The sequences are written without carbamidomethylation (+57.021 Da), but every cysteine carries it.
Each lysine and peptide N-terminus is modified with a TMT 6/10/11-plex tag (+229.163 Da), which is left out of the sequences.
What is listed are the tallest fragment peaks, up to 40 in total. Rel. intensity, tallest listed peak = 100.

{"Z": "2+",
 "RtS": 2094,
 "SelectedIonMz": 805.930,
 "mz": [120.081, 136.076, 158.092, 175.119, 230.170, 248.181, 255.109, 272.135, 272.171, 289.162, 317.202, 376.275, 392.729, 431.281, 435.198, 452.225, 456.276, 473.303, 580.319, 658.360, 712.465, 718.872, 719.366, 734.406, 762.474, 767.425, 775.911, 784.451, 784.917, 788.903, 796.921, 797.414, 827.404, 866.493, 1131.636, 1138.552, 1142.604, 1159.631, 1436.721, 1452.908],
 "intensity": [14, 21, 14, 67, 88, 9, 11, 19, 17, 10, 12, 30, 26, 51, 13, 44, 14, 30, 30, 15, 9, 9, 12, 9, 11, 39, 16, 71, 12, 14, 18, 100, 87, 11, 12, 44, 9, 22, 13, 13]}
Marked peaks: 175.12 -> y1; 289.16 -> y2; 452.23 -> y3; 827.40 -> y6; 1138.55 -> y9; 317.20 -> b1; 473.30 -> b2; 784.45 -> b5; 392.73 -> b5++; 1159.63 -> b8; 580.32 -> b8++; 718.87 -> b10++; 158.09 -> y1-NH3; 272.14 -> y2-NH3; 435.20 -> y3-NH3; 456.28 -> b2-NH3; 767.43 -> b5-NH3; 866.49 -> b6-NH3; 1142.60 -> b8-NH3; 1131.64 -> a8; 796.92 -> prec-H2O++; 797.41 -> prec-NH3++; 120.08 -> immonium F; 136.08 -> immonium Y; 230.17 -> tag ion
First choice: SRPVDVFEYNR (prob. 0.99)
Modifications: only the fixed ones
Theoretical neutral mass: 1609.8415 Da
Matched intensity: 77%
Bond coverage: 6 of 10
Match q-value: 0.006
Termini: one end was not made by the enzyme

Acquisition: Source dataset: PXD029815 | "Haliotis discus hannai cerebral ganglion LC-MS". Taxonomy: Haliotis discus hannai. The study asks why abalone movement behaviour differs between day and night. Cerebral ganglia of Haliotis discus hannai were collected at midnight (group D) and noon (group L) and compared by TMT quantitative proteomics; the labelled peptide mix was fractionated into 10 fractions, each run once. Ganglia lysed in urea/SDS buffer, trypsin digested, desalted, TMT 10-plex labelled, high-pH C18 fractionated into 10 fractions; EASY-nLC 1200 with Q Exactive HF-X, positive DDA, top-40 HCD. Recorded for this sample: run type: fraction series; material: cerebral ganglion; time of day: 00:00 (group D) and 12:00 (group L) mixed in TMT set. Digested with trypsin. Fragmentation | HCD.